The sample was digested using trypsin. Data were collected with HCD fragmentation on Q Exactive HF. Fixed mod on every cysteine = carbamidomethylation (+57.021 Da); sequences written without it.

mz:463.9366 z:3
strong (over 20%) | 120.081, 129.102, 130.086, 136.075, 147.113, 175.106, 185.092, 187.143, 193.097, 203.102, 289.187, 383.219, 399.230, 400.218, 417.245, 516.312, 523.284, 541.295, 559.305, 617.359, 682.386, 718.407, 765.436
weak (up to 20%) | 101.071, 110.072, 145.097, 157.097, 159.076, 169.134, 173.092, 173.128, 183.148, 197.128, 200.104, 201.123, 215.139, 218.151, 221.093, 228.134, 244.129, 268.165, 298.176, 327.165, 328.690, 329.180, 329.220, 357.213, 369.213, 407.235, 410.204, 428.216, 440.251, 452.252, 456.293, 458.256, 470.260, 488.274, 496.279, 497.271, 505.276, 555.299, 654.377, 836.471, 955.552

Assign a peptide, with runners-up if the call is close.
TTLTAAITTVQAAK [confident]

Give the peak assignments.
101.071 imm(Q); 129.102 y1-18; 130.086 y1-17; 145.097 y3^2; 147.113 y1; 173.092 internal-TA; 175.106 a2; 185.092 b2-18; 187.143 internal-TL-28; 197.128 internal-TL-18; 200.104 internal-QA; 201.123 y2-17; 203.102 b2; 215.139 internal-TL; 218.151 y2; 228.134 internal-VQ; 244.129 internal-TAA; 289.187 y3; 298.176 b3-18; 329.180 internal-TVQ; 357.213 internal-LTAA; 400.218 y4-17; 417.245 y4; 458.256 prec-17^3; 470.260 b5-18; 488.274 b5; 516.312 y5; 541.295 b6-18; 559.305 b6; 617.359 y6; 654.377 b7-18; 718.407 y7; 955.552 b10-18

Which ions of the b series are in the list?
b2, b5 and b6.